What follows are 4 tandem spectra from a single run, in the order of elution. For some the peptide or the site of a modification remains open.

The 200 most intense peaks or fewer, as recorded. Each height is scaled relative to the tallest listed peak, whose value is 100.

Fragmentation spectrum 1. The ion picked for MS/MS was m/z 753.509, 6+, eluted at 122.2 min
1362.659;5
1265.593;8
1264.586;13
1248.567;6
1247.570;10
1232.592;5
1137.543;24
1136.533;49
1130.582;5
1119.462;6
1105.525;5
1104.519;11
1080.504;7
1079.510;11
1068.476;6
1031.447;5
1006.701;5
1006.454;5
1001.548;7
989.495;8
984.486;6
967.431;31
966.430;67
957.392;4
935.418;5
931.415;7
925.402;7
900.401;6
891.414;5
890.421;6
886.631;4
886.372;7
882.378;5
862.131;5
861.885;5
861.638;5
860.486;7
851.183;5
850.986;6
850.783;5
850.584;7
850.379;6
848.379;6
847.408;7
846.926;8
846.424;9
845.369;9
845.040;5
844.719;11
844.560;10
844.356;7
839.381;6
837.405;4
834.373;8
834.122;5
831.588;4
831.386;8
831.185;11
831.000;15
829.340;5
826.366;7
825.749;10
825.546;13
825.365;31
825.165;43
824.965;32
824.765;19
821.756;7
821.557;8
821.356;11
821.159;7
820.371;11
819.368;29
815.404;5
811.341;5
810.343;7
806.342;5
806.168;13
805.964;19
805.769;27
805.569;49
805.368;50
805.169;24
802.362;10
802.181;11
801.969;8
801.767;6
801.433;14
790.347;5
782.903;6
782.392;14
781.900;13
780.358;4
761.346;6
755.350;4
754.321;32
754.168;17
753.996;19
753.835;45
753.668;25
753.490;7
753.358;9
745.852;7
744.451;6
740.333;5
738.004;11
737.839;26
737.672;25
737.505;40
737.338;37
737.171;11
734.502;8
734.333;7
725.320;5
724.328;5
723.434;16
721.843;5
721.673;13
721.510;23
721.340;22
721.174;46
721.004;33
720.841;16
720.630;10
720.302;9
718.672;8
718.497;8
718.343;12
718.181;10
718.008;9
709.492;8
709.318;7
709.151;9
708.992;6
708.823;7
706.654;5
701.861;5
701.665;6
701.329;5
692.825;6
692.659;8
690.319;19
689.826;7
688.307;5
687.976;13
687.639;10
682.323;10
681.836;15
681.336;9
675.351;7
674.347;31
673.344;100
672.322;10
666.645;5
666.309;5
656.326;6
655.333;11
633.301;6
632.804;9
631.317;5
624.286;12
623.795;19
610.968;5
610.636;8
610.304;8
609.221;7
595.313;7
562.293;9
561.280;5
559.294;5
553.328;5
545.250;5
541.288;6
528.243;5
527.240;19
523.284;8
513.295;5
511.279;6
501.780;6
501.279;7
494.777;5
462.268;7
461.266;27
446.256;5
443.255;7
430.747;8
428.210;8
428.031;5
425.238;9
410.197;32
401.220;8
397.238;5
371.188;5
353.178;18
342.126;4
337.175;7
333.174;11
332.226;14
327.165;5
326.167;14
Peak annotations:
- 673.344: y(6)+
- 737.505: parent-H3PO4^6 M+2
- 737.338: parent-H3PO4^6 M+1
- 674.347: y(6)+ M+1
- 461.266: y(4)+
- 737.672: parent-H3PO4^6 M+3
- 723.434: b(7)+
- 681.836: y(12)++
- 332.226: y(3)+
- 801.433: y(7)+
- 781.900: y(14)++
- 655.333: y(6)-H2O+
- 737.171: parent-H3PO4^6
- 672.322: y(18)+++
- 846.424: y(15)++
- 610.304: y(16)+++
- 846.926: y(15)++ M+1
- 430.747: b(8)++
- 401.220: y(7)++
- 610.636: y(16)+++ M+1
- 1001.548: y(9)+
- 462.268: y(4)+ M+1
- 501.279: y(9)++
- 675.351: y(6)+ M+2
- 337.175: y(6)++
- 443.255: y(4)-H2O+
- 860.486: b(8)+
- 511.279: b(5)+
- 501.780: y(9)++ M+1
- 701.665: y(19)+++ M+1
- 559.294: b(10)++
- 701.329: y(19)+++
- 494.777: b(9)++
- 631.317: y(11)++
- 1130.582: y(10)+
- 610.968: y(16)+++ M+2
- 701.861: b(13)++
- 1362.659: y(12)+
- 837.405: y(15)-H2O++
Top hit: VAKPDLVHQEAVDKEES(ph)YES(ph)SGEHESLTMESLKPDEGKK
Certainty: speculative
Competing matches: VAKPDLVHQEAVDKEES(ph)YESS(ph)GEHESLTMESLKPDEGKK [speculative]; VAKPDLVHQEAVDKEESYES(ph)S(ph)GEHESLTMESLKPDEGKK [speculative]; VAKPDLVHQEAVDKEES(ph)Y(ph)ESSGEHESLTMESLKPDEGKK [speculative]
These differ only in where the modification sits.

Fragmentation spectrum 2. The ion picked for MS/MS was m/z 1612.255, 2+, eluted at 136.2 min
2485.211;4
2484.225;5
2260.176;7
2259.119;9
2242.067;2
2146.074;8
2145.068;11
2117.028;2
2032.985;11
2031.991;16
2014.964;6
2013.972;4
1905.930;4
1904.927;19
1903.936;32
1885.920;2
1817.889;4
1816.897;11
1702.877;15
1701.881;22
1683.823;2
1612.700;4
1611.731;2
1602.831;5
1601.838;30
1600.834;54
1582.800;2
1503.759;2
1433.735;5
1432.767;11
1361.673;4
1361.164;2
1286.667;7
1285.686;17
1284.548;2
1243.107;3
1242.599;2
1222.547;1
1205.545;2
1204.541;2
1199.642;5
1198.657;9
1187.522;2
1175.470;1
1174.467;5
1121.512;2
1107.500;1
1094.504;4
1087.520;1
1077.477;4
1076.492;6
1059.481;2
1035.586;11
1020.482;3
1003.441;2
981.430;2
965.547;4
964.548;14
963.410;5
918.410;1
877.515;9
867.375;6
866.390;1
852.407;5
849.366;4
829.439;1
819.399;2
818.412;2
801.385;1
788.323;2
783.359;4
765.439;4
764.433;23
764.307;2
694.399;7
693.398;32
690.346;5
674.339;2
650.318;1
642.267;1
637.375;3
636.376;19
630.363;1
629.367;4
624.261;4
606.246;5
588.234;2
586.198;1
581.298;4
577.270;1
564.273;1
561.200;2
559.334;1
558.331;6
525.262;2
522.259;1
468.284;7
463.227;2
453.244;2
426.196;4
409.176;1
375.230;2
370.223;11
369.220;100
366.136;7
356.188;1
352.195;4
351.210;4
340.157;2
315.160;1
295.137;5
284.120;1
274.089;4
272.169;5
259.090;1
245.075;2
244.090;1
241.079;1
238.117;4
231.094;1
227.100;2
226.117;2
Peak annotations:
- 369.220: y(3)+
- 1600.834: y(16)+
- 693.398: y(7)+
- 1903.936: y(19)+
- 1601.838: y(16)+ M+1
- 764.433: y(8)+
- 1701.881: y(17)+
- 636.376: y(6)+
- 1904.927: y(19)+ M+1
- 1285.686: y(13)+
- 2031.991: y(20)+
- 1702.877: y(17)+ M+1
- 964.548: y(10)+
- 370.223: y(3)+ M+1
- 2032.985: y(20)+ M+1
- 1816.897: y(18)+
- 1035.586: y(11)+
- 2145.068: y(21)+
- 877.515: y(9)+
- 1198.657: y(12)+
- 2259.119: y(22)+
- 2146.074: y(21)+ M+1
- 468.284: y(4)+
- 694.399: y(7)+ M+1
- 867.375: b(9)-H3PO4+
- 2014.964: y(20)-NH3+
- 1174.467: b(11)-H2O+
- 2484.225: y(24)+
- 272.169: y(2)+
- 1602.831: y(16)+ M+2
- 1094.504: b(11)-H3PO4+
- 1361.673: y(27)-H3PO4++ M+1
- 1817.889: y(18)+ M+1
- 965.547: y(10)+ M+1
- 351.210: y(3)-H2O+
- 352.195: y(3)-NH3+
- 765.439: y(8)+ M+1
- 2485.211: y(24)+ M+1
- 1905.930: y(19)+ M+2
- 581.298: int. PQNLQ
- 2013.972: y(20)-H2O+
- 637.375: y(6)+ M+1
- 340.157: int. PQN
- 1885.920: y(19)-H2O+
- 1361.164: y(27)-H3PO4++
- 226.117: int. PQ
- 453.244: int. PQNL
- 561.200: int. PAS(ph)PQ
- 1222.547: b(12)-H3PO4+
- 1175.470: b(11)-H2O+ M+1
- 642.267: b(7)-H3PO4+
- 231.094: b(2)+
- 356.188: int. QNL
Top hit: ETSSPAS(ph)PQNLQSDTPAFSYASLAGPAVPPR
Certainty: fair
Competing matches: ETSS(ph)PASPQNLQSDTPAFSYASLAGPAVPPR [speculative]; ETS(ph)SPASPQNLQSDTPAFSYASLAGPAVPPR [speculative]
These differ only in where the modification sits.

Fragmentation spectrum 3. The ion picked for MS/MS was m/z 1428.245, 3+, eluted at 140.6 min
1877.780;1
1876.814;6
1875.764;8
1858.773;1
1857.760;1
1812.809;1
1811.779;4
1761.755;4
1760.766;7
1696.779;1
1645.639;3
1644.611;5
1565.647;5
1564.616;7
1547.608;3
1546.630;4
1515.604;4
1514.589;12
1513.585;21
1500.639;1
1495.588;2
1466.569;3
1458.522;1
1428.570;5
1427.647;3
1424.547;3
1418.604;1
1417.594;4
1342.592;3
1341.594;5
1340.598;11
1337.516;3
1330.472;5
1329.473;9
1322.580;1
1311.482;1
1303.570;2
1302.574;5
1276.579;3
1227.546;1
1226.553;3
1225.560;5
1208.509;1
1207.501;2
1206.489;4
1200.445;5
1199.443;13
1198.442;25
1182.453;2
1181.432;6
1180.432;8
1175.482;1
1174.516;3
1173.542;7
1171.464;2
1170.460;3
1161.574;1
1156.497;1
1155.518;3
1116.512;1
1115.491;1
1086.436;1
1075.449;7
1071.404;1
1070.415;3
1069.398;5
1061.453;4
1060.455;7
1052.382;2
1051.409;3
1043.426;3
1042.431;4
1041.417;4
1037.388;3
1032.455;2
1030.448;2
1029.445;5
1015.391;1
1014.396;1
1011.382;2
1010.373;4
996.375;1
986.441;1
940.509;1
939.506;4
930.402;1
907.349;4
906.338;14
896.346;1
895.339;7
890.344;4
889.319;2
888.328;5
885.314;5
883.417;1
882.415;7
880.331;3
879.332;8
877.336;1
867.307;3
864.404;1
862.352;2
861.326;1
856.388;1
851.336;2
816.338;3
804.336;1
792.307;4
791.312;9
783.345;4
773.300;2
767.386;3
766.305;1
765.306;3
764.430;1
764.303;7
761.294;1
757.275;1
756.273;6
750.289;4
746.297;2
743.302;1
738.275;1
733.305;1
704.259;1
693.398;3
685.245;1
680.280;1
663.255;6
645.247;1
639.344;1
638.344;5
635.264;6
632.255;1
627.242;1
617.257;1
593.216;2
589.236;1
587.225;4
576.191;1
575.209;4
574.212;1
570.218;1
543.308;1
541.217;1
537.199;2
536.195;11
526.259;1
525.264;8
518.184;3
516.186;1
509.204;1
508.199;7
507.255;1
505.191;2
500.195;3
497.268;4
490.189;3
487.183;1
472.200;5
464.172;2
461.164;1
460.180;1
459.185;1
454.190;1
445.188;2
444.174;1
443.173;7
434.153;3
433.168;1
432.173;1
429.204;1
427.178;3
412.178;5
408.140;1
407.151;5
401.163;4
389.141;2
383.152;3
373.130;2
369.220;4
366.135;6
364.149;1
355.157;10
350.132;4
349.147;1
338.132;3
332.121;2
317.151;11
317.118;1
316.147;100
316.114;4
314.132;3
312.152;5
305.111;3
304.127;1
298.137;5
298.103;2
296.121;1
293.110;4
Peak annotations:
- 316.147: y(3)+
- 1513.585: y(13)+
- 1514.589: y(13)+ M+1
- 536.195: b(5)+
- 317.151: y(3)+ M+1
- 355.157: int. PQE
- 1875.764: b(17)+
- 525.264: int. PQEGI
- 1760.766: b(16)+
- 443.173: int. PSEE
- 1060.455: b(10)+
- 508.199: a(5)+
- 1564.616: b(14)+
- 1173.542: b(11)+
- 635.264: int. PSSEAY
- 663.255: int. PSEEGY
- 298.137: y(3)-H2O+
- 407.151: int. YQD
- 1644.611: y(14)+
- 312.152: int. PVD
- 1302.574: b(12)+
- 638.344: int. PQEGIL
- 412.178: int. PQEG
- 472.200: int. PSSEA
- 316.114: b(3)+
- 1417.594: b(13)+
- 1761.755: b(16)+ M+1
- 1042.431: b(10)-H2O+
- 1546.630: b(14)-H2O+
- 890.344: b(8)+
- 1061.453: b(10)+ M+1
- 350.132: int. EGY
- 1811.779: b(17)-CH4SO+
- 1515.604: y(13)+ M+2
- 401.163: int. PSSE
- 314.132: int. PSE
- 518.184: b(5)-H2O+
- 427.178: y(4)-H2O+
- 1155.518: b(11)-H2O+
- 500.195: int. PSEEG
- 1043.426: b(10)-H2O+ M+1
- 1547.608: b(14)-NH3+
- 298.103: b(3)-H2O+
- 1032.455: a(10)+
- 1303.570: b(12)+ M+1
- 332.121: int. EGY-H2O
- 464.172: int. GYQD
- 445.188: y(4)+
- 373.130: b(4)+
- 851.336: y(7)+
- 1182.453: y(10)-H2O+
- 537.199: b(5)+ M+1
- 505.191: int. LEDM(ox)
- 1495.588: y(13)-H2O+
- 862.352: a(8)+
- 364.149: int. EAY
- 1156.497: b(11)-NH3+
- 1311.482: y(11)-H2O+
- 1857.760: b(17)-H2O+
- 733.305: a(7)+
- 1858.773: b(17)-H2O+ M+1
- 1418.604: b(13)+ M+1
- 296.121: int. PSE-H2O
- 743.302: b(7)-H2O+
- 1500.639: b(14)-CH4SO+
- 570.218: int. YQDY
- 317.118: b(3)+ M+1
- 1015.391: y(8)+ M+1
- 761.294: b(7)+
- 1014.396: y(8)+
- 1071.404: y(9)+
- 509.204: a(5)+ M+1
- 349.147: int. GYQ
- 996.375: y(8)-H2O+
- 459.185: int. DM(ox)PV
- 444.174: int. PSEE M+1
- 639.344: int. PQEGIL M+1
Top hit: GEEGYPQEGILEDM(ox)PVDPSSEAYEMPSEEGYQDYEPEA
Certainty: good
Competing matches: n/a

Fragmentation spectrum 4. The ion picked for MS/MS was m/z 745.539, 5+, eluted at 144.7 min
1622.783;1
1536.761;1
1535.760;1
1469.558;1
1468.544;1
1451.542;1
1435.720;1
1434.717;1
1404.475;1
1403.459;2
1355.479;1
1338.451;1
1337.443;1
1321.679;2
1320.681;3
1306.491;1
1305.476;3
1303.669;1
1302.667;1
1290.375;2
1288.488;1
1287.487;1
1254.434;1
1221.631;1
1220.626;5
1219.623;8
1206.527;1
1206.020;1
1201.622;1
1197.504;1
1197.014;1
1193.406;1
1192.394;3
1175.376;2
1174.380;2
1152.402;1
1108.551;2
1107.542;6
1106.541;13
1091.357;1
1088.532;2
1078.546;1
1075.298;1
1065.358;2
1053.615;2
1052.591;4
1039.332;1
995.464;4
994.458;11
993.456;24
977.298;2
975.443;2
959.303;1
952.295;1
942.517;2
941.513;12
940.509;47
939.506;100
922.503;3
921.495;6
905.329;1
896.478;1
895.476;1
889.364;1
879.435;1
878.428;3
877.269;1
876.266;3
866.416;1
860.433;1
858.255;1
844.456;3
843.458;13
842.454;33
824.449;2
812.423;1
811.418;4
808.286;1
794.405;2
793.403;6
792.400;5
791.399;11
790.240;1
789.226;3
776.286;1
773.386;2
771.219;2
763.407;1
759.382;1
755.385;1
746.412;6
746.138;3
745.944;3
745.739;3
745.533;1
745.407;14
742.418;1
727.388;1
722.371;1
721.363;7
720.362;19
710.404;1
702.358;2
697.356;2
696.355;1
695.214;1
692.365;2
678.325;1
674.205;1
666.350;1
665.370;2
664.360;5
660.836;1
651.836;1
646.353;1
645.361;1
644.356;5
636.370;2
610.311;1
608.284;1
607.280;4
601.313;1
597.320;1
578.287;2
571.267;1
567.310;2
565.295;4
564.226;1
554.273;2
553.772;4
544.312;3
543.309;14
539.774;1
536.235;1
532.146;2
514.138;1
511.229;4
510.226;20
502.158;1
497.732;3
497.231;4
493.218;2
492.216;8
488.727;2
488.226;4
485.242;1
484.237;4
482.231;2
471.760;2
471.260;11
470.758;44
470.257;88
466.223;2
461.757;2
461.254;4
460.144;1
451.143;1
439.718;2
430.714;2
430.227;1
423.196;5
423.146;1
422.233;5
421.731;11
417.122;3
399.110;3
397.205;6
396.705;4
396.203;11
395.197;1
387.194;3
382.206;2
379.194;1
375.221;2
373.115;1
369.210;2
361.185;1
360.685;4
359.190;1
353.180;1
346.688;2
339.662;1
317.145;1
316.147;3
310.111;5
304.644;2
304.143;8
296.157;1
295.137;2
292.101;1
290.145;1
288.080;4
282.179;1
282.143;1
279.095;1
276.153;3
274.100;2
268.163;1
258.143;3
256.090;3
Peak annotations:
- 939.506: y(9)+
- 470.257: y(9)++
- 940.509: y(9)+ M+1
- 470.758: y(9)++ M+1
- 842.454: y(8)+
- 993.456: b(10)+
- 510.226: b(5)+
- 720.362: b(7)+
- 543.309: y(5)+
- 843.458: y(8)+ M+1
- 1106.541: b(11)+
- 941.513: y(9)+ M+2
- 471.260: int. YLPP
- 791.399: b(8)+
- 396.203: b(8)++
- 994.458: b(10)+ M+1
- 421.731: y(8)++
- 492.216: b(5)-H2O+
- 1219.623: b(12)+
- 304.143: b(6)++
- 721.363: b(7)+ M+1
- 1107.542: b(11)+ M+1
- 921.495: y(9)-H2O+
- 397.205: int. PPTT
- 644.356: y(6)+
- 423.196: b(4)+
- 1220.626: b(12)+ M+1
- 422.233: y(8)++ M+1
- 310.111: b(3)+
- 792.400: b(8)+ M+1
- 511.229: b(5)+ M+1
- 484.237: int. PLASD
- 497.231: b(10)++
- 288.080: int. GDD
- 396.705: b(8)++ M+1
- 360.685: b(7)++
- 565.295: int. PPTTPA
- 553.772: b(11)++
- 461.254: y(9)-H2O++
- 995.464: b(10)+ M+2
- 1052.591: y(10)+
- 607.280: b(6)+
- 488.226: b(10)-H2O++
- 544.312: y(5)+ M+1
- 878.428: b(9)+
- 1320.681: b(13)+
- 844.456: y(8)+ M+2
- 258.143: y(2)-H2O+
- 497.732: b(10)++ M+1
- 745.944: parent^5 M+2
- 922.503: y(9)-H2O+ M+1
- 316.147: int. DLS
- 256.090: int. ASD-H2O
- 745.739: parent^5 M+1
- 276.153: y(2)+
- 387.194: b(8)-H2O++
- 417.122: int. DEGD
- 493.218: b(5)-H2O+ M+1
- 304.644: b(6)++ M+1
- 942.517: y(9)+ M+3
- 975.443: b(10)-H2O+
- 295.137: b(6)-H2O++
- 554.273: b(11)++ M+1
- 692.365: a(7)+
- 439.718: b(9)++
- 274.100: int. ASD
- 369.210: int. SPLA
- 461.757: y(9)-H2O++ M+1
- 1321.679: b(13)+ M+1
- 773.386: b(8)-H2O+
- 1108.551: b(11)+ M+2
- 482.231: a(5)+
- 1088.532: b(11)-H2O+
- 375.221: y(3)+
- 488.727: b(10)-H2O++ M+1
- 824.449: y(8)-H2O+
- 567.310: int. PTTPAV
- 702.358: b(7)-H2O+
- 430.714: b(9)-H2O++
- 1302.667: b(13)-H2O+
- 282.179: int. PLA
- 879.435: b(9)+ M+1
- 361.185: b(7)++ M+1
- 645.361: y(6)+ M+1
- 601.313: b(12)-H2O++
- 1221.631: b(12)+ M+2
- 727.388: y(7)-H2O+
- 1434.717: b(14)+
- 610.311: b(12)++
- 451.143: int. GDDY
- 279.095: int. DY
- 1303.669: b(13)-H2O+ M+1
- 1206.527: b(24)-H3PO4++ M+1
- 1435.720: b(14)+ M+1
- 1206.020: b(24)-H3PO4++
- 395.197: a(4)+
- 722.371: b(7)+ M+2
- 485.242: int. PLASD M+1
- 660.836: b(13)++
- 1201.622: b(12)-H2O+
- 292.101: b(3)-H2O+
- 317.145: int. TNT
- 296.157: int. PPT
- 1535.760: b(15)+
- 763.407: a(8)+
- 268.163: int. PAV
- 759.382: b(15)-H2O++
- 1536.761: b(15)+ M+1
- 608.284: b(6)+ M+1
- 597.320: int. PLASDI
- 745.533: parent^5
- 1078.546: a(11)+
- 651.836: b(13)-H2O++
- 430.227: int. LTNT
Top hit: GHDLSPLASDILTNTS(ph)GSMDEGDDYLPPTTPAVEK
Certainty: speculative
Competing matches: GHDLSPLASDILTNTSGSMDEGDDY(ph)LPPTTPAVEK [speculative]; GHDLSPLASDILTNTSGS(ph)MDEGDDYLPPTTPAVEK [speculative]; GHDLSPLASDILTNT(ph)SGSMDEGDDYLPPTTPAVEK [speculative]
These differ only in where the modification sits.

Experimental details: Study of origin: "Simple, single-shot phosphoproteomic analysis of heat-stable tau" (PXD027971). Organisms in this study: Macaca mulatta and Rattus norvegicus. The proteins underwent trypsin digestion. Acquired on Q Exactive.